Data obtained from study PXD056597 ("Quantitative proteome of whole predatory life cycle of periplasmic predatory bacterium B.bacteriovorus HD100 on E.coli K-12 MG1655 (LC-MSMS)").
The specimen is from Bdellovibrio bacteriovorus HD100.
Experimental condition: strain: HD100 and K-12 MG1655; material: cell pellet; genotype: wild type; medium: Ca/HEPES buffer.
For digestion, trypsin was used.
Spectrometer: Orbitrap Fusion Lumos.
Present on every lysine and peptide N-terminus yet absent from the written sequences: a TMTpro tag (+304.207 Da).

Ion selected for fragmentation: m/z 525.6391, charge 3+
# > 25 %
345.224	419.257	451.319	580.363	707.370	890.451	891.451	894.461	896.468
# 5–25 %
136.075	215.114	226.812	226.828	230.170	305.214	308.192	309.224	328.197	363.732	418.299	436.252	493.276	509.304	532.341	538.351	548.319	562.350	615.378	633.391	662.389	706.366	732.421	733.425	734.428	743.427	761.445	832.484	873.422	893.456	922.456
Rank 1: NLTQAYEK
Certainty: 99%
Chemical formula: C58[13C]14H117N13[15N]4O21; Theoretical neutral mass: 1573.8961 Da; Matched intensity: 28%; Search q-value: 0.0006; Species: Bdellovibrio bacteriovorus; Neutral mass: 1573.895 Da
Explained peaks:
136.075 → Y immonium
305.214 → tag ion
419.257 → b1
451.319 → y1
532.341 → b2
562.350 → y2-H2O
580.363 → y2
615.378 → b3-H2O
633.391 → b3
743.427 → y3
761.445 → b4
832.484 → b5